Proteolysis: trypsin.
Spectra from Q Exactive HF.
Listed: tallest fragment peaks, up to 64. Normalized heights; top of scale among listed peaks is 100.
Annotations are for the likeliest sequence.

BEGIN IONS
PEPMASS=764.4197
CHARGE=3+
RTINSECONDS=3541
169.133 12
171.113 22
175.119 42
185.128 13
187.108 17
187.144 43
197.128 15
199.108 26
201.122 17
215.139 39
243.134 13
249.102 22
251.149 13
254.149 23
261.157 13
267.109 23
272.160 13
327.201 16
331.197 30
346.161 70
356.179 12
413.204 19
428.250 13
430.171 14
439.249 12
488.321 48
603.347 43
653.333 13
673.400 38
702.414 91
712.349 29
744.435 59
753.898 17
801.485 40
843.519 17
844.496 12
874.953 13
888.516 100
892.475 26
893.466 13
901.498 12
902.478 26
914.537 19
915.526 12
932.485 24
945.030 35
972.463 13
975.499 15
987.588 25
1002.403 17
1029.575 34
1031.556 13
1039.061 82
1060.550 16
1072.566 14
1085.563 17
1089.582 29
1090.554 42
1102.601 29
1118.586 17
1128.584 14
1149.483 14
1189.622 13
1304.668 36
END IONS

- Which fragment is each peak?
  175.119 (y1 +R), 488.321 (y4 +LTV), 603.347 (y5 +D), 702.414 (y6 +V), 801.485 (y7 +V), 888.516 (y8 +S), 987.588 (y9 +V), 1102.601 (y10 +D), 945.030 (y17^2+), 1039.061 (y19^2+ +GM), 1089.582 (y20^2+ +T), 215.139 (b2 +LT), 272.160 (b3 +G), 892.475 (b8), 1304.668 (b12), 902.478 (b17^2+), 197.128 (b2-18), 254.149 (b3-18), 1072.566 (b10-18), 893.466 (b17-18^2+), 187.144 (a2), 171.113 (PT-28 internal), 187.108 (VS internal), 199.108 (PT internal), 201.122 (TV internal), 413.204 (PTVD internal)

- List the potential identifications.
  LTGMSFRVPTVDVSVVDLTVR (99%)

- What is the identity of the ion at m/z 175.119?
  The peak at m/z 175.119 comes from y1, that is, the last residue (R), charge 1+.

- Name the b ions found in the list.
  b2, b3, b8, b12 and b17.

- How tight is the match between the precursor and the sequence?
  Compared with the calculated m/z (764.4191), the error amounts to +0.8 ppm.

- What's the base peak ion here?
  You are looking at y8 at m/z 888.516, which corresponds to the last 8 residues (SVVDLTVR), charge 1+.